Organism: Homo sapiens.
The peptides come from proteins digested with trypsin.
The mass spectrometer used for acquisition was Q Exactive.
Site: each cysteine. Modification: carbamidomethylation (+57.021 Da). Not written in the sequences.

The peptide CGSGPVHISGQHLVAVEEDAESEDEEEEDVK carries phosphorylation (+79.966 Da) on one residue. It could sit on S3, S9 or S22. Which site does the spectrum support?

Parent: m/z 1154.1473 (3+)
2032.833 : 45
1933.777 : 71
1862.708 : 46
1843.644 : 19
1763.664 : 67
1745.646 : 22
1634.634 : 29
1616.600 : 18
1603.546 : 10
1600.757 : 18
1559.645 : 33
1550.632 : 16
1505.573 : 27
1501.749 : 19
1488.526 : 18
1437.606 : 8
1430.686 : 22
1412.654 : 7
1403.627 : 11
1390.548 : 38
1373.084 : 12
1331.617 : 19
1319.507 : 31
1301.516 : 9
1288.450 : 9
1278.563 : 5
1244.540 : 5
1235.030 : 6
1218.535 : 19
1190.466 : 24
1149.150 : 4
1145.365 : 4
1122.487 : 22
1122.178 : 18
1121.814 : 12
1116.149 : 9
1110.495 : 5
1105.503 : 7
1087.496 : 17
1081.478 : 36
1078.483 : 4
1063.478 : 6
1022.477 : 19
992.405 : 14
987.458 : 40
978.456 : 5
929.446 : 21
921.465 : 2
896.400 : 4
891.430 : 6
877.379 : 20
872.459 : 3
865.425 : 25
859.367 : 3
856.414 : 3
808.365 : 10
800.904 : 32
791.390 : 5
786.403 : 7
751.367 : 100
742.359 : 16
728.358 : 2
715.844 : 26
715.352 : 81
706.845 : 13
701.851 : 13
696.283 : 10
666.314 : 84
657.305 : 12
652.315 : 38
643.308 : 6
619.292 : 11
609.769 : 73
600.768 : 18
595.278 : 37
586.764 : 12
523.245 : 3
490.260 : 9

Localization to S22 is in line with b14++ at 715.352, b18++ at 929.446 and b20++ at 1022.477; localization to S9 is not. S22 accounts for b14++ at 715.352, b18++ at 929.446 and b20++ at 1022.477, which S3 cannot do. S22 is the site: CGSGPVHISGQHLVAVEEDAES[Phospho]EDEEEEDVK.

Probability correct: 99%
Matched peaks: {"715.352": "b14++", "1933.777": "y17-H3PO4+", "1763.664": "y15-H3PO4+", "1862.708": "y16-H3PO4+", "2032.833": "y18-H3PO4+", "1390.548": "y12-H3PO4+", "1319.507": "y11-H3PO4+", "1634.634": "y14-H3PO4+", "1505.573": "y13-H3PO4+", "1190.466": "y10-H3PO4+", "929.446": "b18++", "877.379": "y7+", "1843.644": "y15-H2O+", "1022.477": "b20++", "1488.526": "y12+", "600.768": "b12-NH3++", "742.359": "b15-NH3++", "1550.632": "b28++", "992.405": "y8+", "706.845": "b14-NH3++", "657.305": "b13-NH3++", "619.292": "y5+", "808.365": "b8+", "1603.546": "y13+", "1288.450": "y10+", "490.260": "y4+", "1412.654": "b14-NH3+", "1235.030": "b23++", "1063.478": "b11-NH3+", "791.390": "b16-H2O++", "978.456": "b19-NH3++", "1078.483": "b21-NH3++", "856.414": "b17-NH3++", "859.367": "y7-H2O+"}